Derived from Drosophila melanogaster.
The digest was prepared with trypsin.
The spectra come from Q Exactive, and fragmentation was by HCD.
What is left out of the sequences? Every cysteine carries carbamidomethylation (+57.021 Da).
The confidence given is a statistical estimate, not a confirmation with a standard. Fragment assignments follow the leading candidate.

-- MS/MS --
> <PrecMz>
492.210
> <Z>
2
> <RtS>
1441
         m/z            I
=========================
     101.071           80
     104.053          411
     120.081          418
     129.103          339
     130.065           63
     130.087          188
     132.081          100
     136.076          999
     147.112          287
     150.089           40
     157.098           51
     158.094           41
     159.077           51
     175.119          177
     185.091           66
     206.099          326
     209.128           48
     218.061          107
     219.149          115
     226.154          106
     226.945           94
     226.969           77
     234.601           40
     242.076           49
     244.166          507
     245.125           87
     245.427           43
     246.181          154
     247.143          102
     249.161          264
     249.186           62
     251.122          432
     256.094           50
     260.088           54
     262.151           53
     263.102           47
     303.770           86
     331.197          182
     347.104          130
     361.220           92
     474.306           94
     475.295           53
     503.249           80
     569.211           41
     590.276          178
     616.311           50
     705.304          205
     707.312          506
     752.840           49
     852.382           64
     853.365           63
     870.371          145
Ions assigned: 147.112 -> y1 +K | 244.166 -> y2 +P | 331.197 -> y3 +S | 503.249 -> y5 +GD | 590.276 -> y6 +S | 705.304 -> y7 +D | 852.382 -> y8 +F | 129.103 -> y1-H2O | 130.087 -> y1-NH3 | 226.154 -> y2-H2O | 251.122 -> a2 | 242.076 -> DSG-H2O internal | 260.088 -> DSG internal | 104.053 -> imm. M | 120.081 -> imm. F
Matches:
1. MFDSGDSPK - 99%
Molecular formula: C41H62N10O16S | Calculated mass: 982.4066 Da | Explained intensity: 43% | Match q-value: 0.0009 | Protein: Protein Obscurin (Obsc, A8DYP0) | Residues the ladder does not order: G5-D6